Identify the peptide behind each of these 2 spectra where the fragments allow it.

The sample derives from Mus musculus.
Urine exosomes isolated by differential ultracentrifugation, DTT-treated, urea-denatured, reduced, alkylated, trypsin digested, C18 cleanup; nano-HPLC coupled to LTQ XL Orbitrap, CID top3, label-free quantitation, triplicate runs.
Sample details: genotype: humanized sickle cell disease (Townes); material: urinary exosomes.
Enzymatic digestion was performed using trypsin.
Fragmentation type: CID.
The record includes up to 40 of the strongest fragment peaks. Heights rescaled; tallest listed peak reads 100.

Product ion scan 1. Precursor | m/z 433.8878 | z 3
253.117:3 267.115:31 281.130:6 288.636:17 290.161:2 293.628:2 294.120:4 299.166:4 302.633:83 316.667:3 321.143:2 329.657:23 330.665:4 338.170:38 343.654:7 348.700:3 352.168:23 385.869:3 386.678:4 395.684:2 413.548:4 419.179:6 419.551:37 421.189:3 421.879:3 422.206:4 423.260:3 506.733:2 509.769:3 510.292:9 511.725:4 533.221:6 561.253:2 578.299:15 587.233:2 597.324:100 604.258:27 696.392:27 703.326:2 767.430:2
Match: no confident match

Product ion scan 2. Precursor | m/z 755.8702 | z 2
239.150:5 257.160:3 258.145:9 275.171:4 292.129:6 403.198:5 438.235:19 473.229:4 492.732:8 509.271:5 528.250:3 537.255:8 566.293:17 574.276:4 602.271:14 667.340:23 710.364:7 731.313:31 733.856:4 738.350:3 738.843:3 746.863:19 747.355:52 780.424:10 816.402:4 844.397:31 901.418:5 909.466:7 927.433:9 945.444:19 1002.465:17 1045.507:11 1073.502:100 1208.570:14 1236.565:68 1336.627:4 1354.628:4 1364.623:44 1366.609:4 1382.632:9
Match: RGVC[+57.0215]EEITGAYQK, 0.99
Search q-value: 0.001 | Order not shown by the fragments: G2-C4
Ions assigned: 257.16: y2-H2O | 258.15: y2-NH3 | 275.17: y2 | 292.13: int(YQ) | 438.24: y3 | 473.23: b4 | 492.73: b9-H2O²⁺ | 509.27: y4 | 528.25: b10-H2O²⁺ | 537.26: b10²⁺ | 566.29: y5 | 574.28: a5 | 602.27: b5 | 667.34: y6 | 731.31: b6 | 746.86: p-H2O²⁺ | 747.36: p-NH3²⁺ | 780.42: y7 | 816.40: a7 | 844.40: b7 | 909.47: y8 | 927.43: b8-H2O | 945.44: b8 | 1002.47: b9 | 1045.51: a10 | 1073.50: b10 | 1208.57: a11 | 1236.57: b11 | 1336.63: y12-H2O | 1354.63: y12 | 1364.62: b12